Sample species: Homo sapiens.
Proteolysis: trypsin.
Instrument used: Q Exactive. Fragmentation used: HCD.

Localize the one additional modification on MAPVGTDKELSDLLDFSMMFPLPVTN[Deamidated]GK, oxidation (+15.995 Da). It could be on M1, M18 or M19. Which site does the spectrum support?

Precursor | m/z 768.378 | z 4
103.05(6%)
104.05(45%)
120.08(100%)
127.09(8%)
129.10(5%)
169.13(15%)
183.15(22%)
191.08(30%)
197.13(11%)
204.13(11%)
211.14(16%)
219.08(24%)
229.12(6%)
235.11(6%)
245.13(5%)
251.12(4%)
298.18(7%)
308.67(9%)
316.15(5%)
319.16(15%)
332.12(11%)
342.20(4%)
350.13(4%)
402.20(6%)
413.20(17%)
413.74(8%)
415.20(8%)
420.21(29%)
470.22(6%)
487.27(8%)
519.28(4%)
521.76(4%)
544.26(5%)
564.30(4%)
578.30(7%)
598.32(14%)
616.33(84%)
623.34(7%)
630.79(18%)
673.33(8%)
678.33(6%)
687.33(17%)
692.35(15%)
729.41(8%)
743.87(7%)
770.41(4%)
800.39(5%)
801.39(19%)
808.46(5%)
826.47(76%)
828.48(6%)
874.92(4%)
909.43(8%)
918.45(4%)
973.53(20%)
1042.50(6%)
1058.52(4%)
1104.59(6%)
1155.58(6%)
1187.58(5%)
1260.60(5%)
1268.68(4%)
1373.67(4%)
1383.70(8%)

Agreement with b2 at 219.08, b12(2+) at 630.79 and b15(2+) at 801.39 is found for M1 but not for M18. b2 at 219.08, b12(2+) at 630.79 and b15(2+) at 801.39: consistent with M1, not with M19. Site = M1; peptide = M[Oxidation]APVGTDKELSDLLDFSMMFPLPVTN[Deamidated]GK.

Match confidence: firm
Assigned peaks: 120.08 [Imm-F], 616.33 [y6], 826.47 [y8], 104.05 [Imm-M], 191.08 [a2], 420.21 [y4], 219.08 [b2], 183.15 [int PL-CO], 973.53 [y9], 801.39 [b15(2+)], 630.79 [b12(2+)], 413.20 [int PVTN[Deamidated]], 687.33 [b13(2+)], 211.14 [int PL], 319.16 [y3], 169.13 [int PV-CO], 598.32 [y6-H2O], 204.13 [y2], 197.13 [int PV], 332.12 [int DFS-H2O], 308.67 [y6(2+)], 413.74 [y8(2+)], 415.20 [b4], 909.43 [b17-H2O(2+)], 487.27 [y9(2+)], 729.41 [y7], 743.87 [b14(2+)], 623.34 [int PLPVTN[Deamidated]], 298.18 [int PVT], 235.11 [int FS], 402.20 [y4-H2O], 229.12 [int DL], 470.22 [int PVGTD], 678.33 [b13-H2O(2+)], 808.46 [y8-H2O], 129.10 [y1-H2O], 245.13 [int FP], 1058.52 [b10], 918.45 [b17(2+)], 1373.67 [b13], 342.20 [int DLL], 519.28 [y5], 350.13 [int DFS], 874.92 [b16(2+)]